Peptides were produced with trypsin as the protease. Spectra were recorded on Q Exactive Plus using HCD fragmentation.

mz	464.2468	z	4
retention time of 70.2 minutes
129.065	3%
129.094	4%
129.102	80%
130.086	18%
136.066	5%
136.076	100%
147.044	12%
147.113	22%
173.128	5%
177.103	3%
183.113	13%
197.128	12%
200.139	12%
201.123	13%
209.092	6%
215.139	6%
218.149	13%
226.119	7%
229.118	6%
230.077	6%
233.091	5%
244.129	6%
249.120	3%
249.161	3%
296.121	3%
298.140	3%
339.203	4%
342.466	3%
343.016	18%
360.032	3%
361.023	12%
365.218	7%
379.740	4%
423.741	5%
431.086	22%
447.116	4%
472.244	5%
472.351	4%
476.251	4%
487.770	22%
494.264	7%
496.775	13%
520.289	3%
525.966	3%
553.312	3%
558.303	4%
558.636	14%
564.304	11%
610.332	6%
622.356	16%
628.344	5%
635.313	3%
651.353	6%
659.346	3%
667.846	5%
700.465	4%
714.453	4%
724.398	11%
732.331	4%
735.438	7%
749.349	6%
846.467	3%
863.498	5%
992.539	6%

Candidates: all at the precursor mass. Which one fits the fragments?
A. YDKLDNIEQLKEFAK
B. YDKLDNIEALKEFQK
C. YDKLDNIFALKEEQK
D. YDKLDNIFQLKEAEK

The answer is A, YDKLDNIEQLKEFAK. b and y ions matched in the spectrum: 18 for A, 12 for B, 11 for C and 11 for D.

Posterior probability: 0.99
Peak identities:
129.10 y1-H2O
130.09 y1-NH3
136.08 imm(Y)
147.11 y1
183.11 y3²⁺
200.14 y2-H2O
201.12 y2-NH3
218.15 y2
229.12 int LD
230.08 int DN
244.13 int DK
365.22 y3
423.74 y7-NH3²⁺
476.25 y4-H2O
487.77 y8-H2O²⁺
494.26 y4
496.78 y8²⁺
525.97 y13³⁺
553.31 y9²⁺
564.30 y14³⁺
610.33 y10²⁺
622.36 y5
635.31 b5
659.35 y11-NH3²⁺
667.85 y11²⁺
724.40 y12²⁺
732.33 b6-NH3
735.44 y6
749.35 b6
846.47 y7-NH3
863.50 y7
992.54 y8